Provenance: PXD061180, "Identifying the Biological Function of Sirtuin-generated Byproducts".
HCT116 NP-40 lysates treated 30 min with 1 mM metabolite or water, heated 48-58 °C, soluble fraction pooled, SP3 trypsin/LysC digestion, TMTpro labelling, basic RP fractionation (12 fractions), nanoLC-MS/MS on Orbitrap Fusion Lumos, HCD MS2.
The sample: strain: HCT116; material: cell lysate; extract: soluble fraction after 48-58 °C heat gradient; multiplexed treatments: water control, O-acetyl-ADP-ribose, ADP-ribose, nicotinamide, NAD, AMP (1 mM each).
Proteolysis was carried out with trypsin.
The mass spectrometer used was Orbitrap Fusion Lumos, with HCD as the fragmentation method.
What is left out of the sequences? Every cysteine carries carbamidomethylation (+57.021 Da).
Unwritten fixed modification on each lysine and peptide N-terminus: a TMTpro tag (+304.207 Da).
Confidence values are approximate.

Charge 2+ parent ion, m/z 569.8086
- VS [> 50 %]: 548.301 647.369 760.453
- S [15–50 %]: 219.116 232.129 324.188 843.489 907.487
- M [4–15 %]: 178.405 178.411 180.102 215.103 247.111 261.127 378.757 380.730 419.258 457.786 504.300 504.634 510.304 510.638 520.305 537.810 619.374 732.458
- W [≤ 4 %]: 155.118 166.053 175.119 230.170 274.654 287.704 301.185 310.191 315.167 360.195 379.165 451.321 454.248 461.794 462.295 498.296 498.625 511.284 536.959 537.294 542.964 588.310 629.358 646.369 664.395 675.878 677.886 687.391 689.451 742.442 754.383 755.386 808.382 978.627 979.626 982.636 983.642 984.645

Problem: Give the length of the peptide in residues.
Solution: It has 7 residues.

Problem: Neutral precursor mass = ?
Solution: 1137.603 Da, calculated as (m/z − 1.00728) × 2.

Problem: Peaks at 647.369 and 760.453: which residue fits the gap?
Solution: Observed difference: 113.084. Matching residue: leucine or isoleucine (L/I). Residue mass: 113.084.

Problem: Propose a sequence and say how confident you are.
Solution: NEVLM[+15.9949]VN
Confidence: 0.98

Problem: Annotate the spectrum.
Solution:
* 215.103 = y2-NH3
* 219.116 = internal M[+15.9949]V-CO
* 232.129 = y2
* 247.111 = internal M[+15.9949]V
* 261.127 = internal LM[+15.9949]
* 315.167 = y3-CH4SO
* 360.195 = internal VLM[+15.9949]
* 379.165 = y3
* 419.258 = b1
* 520.305 = a2
* 537.810 = prec-CH4SO 2+
* 548.301 = b2
* 619.374 = a3
* 629.358 = b3-H2O
* 647.369 = b3
* 732.458 = a4
* 742.442 = b4-H2O
* 760.453 = b4
* 843.489 = b5-CH4SO
* 907.487 = b5

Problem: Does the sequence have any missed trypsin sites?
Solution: Missed cleavages: none.

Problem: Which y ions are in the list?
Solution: y2 and y3.

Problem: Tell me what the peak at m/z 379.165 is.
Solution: You are looking at y3 at m/z 379.165, which corresponds to the last 3 residues (MVN), charge 1+.

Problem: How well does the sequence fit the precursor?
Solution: Calculated m/z: 569.8085; error: +0.2 ppm.